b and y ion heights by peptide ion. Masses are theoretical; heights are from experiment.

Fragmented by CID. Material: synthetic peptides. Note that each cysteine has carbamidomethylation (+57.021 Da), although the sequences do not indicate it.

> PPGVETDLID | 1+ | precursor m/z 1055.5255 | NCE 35
351.203 80 b4
480.245 150 b5
581.293 130 b6
696.320 699 b7
809.404 410 b8
861.420 10 y8
922.488 999 b9
958.473 130 y9

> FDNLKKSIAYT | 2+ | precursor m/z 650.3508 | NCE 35
263.103 62 b2
283.129 82 y2
341.692 21 y6^2
354.166 10 y3
373.713 10 b6^2
377.146 82 b3
405.740 31 y7^2
417.229 31 b7^2
462.282 103 y8^2
467.250 21 y4
473.771 41 b8^2
490.230 103 b4
509.290 62 b9^2
519.303 453 y9^2
554.282 72 y5
576.817 422 y10^2
590.822 999 b10^2
618.325 165 b5
682.377 93 y6
746.420 82 b6
810.472 165 y7
833.452 41 b7
923.556 41 y8
946.536 124 b8
1017.573 227 b9
1037.599 41 y9
1180.636 21 b10

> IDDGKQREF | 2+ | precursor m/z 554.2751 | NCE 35
166.086 16 y1
229.118 94 b2
344.145 94 b3
354.195 31 y5^2
382.706 359 y6^2
401.167 187 b4
407.214 109 b7^2
440.220 999 y7^2
451.230 203 y3
471.736 375 b8^2
529.262 47 b5
579.289 297 y4
657.320 47 b6
707.383 125 y5
764.405 265 y6
813.421 62 b7
879.432 375 y7

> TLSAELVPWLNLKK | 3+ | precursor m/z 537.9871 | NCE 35
215.139 110 b2
302.171 20 b3
308.213 10 y5^2
373.208 30 b4
388.292 20 y3
401.253 50 y6^2
449.779 999 y7^2
499.313 220 y8^2
502.335 160 y4
555.855 50 y9^2
615.335 180 b6
620.377 40 y10^2
655.895 90 y11^2
699.411 839 y12^2
714.403 130 b7
733.424 20 b13^2
755.953 60 y13^2
801.498 30 y6
898.551 170 y7
997.535 30 b9

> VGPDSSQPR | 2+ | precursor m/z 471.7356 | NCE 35
272.172 110 y2
369.177 50 b4
393.691 999 y7^2
400.230 30 y3
422.201 220 y8^2
456.209 30 b5
487.262 70 y4
574.294 90 y5
671.299 30 b7
689.321 30 y6
786.374 40 y7
843.396 30 y8

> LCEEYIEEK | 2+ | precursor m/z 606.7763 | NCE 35
274.122 220 b2
276.155 50 y2
403.165 50 b3
405.198 110 y3
518.282 90 y4
532.207 70 b4
550.234 260 y8^2
681.345 140 y5
695.271 50 b5
808.355 90 b6
810.388 200 y6
937.397 60 b7
939.431 999 y7
1066.440 30 b8
1099.461 80 y8

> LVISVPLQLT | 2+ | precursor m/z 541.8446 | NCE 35
213.160 10 b2
233.150 20 y2
326.244 20 b3
361.208 20 y3
413.276 50 b4
474.292 30 y4
512.344 539 b5
571.345 999 y5
670.413 20 y6
722.481 20 b7
757.445 30 y7
850.540 30 b8
870.529 20 y8
963.624 30 b9

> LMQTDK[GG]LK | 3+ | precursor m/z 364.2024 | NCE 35
147.113 80 y1
245.132 240 b2
251.671 60 y3^2
260.197 210 y2
309.184 40 y4^2
373.190 40 b3
423.738 350 y6^2
472.747 50 b7^2
474.238 30 b4
489.258 999 y7^2
502.335 160 y3
589.265 30 b5
617.362 40 y4
718.409 60 y5
831.403 10 b6

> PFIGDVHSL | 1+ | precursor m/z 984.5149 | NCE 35
356.193 140 y3
358.213 20 b3
415.234 40 b4
455.261 120 y4
530.261 220 b5
570.288 30 y5
627.310 150 y6
629.329 220 b6
740.394 230 y7
766.388 999 b7
853.420 699 b8
887.462 30 y8

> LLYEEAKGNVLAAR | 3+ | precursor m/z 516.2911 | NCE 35
175.119 10 y1
215.642 10 y4^2
227.175 80 b2
246.156 30 y2
317.193 100 y3
390.239 20 b3
414.756 60 y8^2
430.277 240 y4
450.275 20 y9^2
529.346 30 y5
559.298 80 b10^2
579.317 50 y11^2
615.840 50 b11^2
643.389 20 y6
648.324 30 b5
651.359 30 b12^2
660.849 999 y12^2
717.391 40 y13^2
719.361 50 b6

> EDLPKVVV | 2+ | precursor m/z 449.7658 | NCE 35
217.155 232 y2
245.077 268 b2
271.189 161 y5^2
316.223 36 y3
327.731 54 y6^2
341.692 71 b6^2
358.161 143 b3
385.245 18 y7^2
391.226 339 b7^2
444.318 89 y4
541.371 999 y5
654.455 107 y6
682.377 54 b6
781.445 339 b7

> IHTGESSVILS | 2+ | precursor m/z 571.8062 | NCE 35
219.134 80 y2
332.218 30 y3
406.201 40 b8^2
462.743 500 b9^2
515.264 10 y10^2
518.318 20 y5
519.285 999 b10^2
538.262 20 b5
811.394 140 b8
924.479 529 b9
1037.563 20 b10

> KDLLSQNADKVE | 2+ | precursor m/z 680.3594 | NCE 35
244.129 50 b2
247.129 30 y2
357.213 50 b3
375.224 80 y3
470.297 100 b4
490.251 40 y4
557.329 120 b5
558.798 10 y10^2
561.288 20 y5
606.833 999 b11^2
616.312 50 y11^2
685.388 10 b6
799.431 70 b7
803.389 20 y7
870.468 70 b8
890.421 150 y8
985.495 260 b9
1003.505 60 y9
1113.590 130 b10
1116.589 60 y10
1231.616 80 y11